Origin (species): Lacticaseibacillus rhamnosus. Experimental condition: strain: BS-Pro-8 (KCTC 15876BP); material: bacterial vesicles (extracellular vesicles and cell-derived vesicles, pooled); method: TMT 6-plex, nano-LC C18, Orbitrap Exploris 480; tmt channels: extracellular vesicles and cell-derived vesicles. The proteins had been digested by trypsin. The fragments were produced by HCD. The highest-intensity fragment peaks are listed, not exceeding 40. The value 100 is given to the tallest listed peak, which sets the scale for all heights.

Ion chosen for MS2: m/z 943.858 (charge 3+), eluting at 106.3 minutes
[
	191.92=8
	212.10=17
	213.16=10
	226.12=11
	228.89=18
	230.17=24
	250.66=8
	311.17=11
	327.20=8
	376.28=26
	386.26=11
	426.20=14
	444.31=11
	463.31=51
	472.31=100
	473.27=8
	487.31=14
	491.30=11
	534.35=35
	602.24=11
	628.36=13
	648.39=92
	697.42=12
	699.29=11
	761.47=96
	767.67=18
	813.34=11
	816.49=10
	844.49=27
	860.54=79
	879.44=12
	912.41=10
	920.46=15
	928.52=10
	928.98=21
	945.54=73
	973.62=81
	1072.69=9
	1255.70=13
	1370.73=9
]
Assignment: NK[+229.1629]PQFTPNVDTGDNVIVINASK[+229.1629]
Match confidence: 99%
Elemental formula: C119[13C]8H207N31[15N]2O39 | Calculated monoisotopic mass: 2828.5438 Da | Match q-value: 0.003 | Protein match: Large ribosomal subunit protein uL13 (rplM, A0A0D6U8S2) | Location: 41-62 | Organism: Lacticaseibacillus rhamnosus | Precursor neutral mass: 2828.552 Da | Residues whose order the peaks leave open: N1-K2, P3-Q4, P7-V9, T11-N14
Peak labels:
[
	191.92=8 ?
	212.10=17 internal PN
	213.16=10 internal VI
	226.12=11 internal PQ
	228.89=18 ?
	230.17=24 tag ion
	250.66=8 ?
	311.17=11 internal PNV
	327.20=8 internal NVI
	376.28=26 y1
	386.26=11 ?
	426.20=14 internal PNVD
	444.31=11 a2
	463.31=51 y2
	472.31=100 b2
	473.27=8 b6^2
	487.31=14 y7^2
	491.30=11 ?
	534.35=35 y3
	602.24=11 ?
	628.36=13 b9^2
	648.39=92 y4
	697.42=12 b4
	699.29=11 ?
	761.47=96 y5
	767.67=18 ?
	813.34=11 ?
	816.49=10 a5
	844.49=27 b5
	860.54=79 y6
	879.44=12 b14^2
	912.41=10 ?
	920.46=15 b15-NH3^2
	928.52=10 b6-NH3
	928.98=21 b15^2
	945.54=73 b6
	973.62=81 y7
	1072.69=9 y8
	1255.70=13 b9
	1370.73=9 b10
]